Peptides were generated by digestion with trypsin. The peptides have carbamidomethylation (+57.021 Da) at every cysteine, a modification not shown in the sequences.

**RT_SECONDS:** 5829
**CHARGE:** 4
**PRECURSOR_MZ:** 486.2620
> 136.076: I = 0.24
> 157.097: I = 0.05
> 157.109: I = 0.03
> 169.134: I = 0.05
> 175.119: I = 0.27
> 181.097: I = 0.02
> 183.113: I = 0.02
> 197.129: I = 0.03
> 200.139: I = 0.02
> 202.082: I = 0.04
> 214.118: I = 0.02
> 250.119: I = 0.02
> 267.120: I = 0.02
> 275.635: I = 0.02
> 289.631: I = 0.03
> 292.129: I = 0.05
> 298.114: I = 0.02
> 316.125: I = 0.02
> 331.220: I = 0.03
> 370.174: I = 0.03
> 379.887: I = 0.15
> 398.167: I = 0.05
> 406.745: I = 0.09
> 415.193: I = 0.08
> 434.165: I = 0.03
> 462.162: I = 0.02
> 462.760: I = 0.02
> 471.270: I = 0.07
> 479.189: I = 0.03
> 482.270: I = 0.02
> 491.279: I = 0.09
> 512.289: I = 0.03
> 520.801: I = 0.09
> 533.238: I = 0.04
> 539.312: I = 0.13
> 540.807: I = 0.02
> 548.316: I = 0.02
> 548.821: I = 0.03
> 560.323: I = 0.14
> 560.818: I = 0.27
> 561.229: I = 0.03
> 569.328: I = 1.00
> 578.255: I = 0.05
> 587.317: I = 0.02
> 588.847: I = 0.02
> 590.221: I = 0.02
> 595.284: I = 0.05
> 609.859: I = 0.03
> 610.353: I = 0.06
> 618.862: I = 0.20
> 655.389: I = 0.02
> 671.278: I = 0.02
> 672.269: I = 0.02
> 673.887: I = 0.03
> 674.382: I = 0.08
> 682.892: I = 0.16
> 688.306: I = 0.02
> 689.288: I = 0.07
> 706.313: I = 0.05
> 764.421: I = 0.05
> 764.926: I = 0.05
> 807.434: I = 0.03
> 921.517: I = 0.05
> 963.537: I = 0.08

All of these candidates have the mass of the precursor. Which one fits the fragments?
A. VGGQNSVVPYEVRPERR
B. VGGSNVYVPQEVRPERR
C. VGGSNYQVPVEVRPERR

C: VGGSNYQVPVEVRPERR.

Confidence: very high, 99%
Fragment assignments: y9++ (569.33), y1 (175.12), y9-NH3++ (560.82), imm(Y) (136.08), y10++ (618.86), y11++ (682.89), y9+++ (379.89), y9-H2O++ (560.32), y6++ (406.75), y8++ (520.80), b5 (415.19), y11-NH3++ (674.38), y7++ (471.27), b7-NH3 (689.29), y10-NH3++ (610.35), int(VP-CO) (169.13), b5-NH3 (398.17), y12++ isotope (764.93), int(YQ) (292.13), b6 (578.26), b7 (706.31), y12++ (764.42), b2 (157.10), int(SN) (202.08), y2 (331.22), b6-NH3 (561.23), y10-H2O++ (609.86), y11-H2O++ (673.89), y8-NH3++ (512.29), int(VP) (197.13), y1-H2O (157.11), b3 (214.12), b7-H2O (688.31), int(GGSN) (316.13), int(EVRP) (482.27)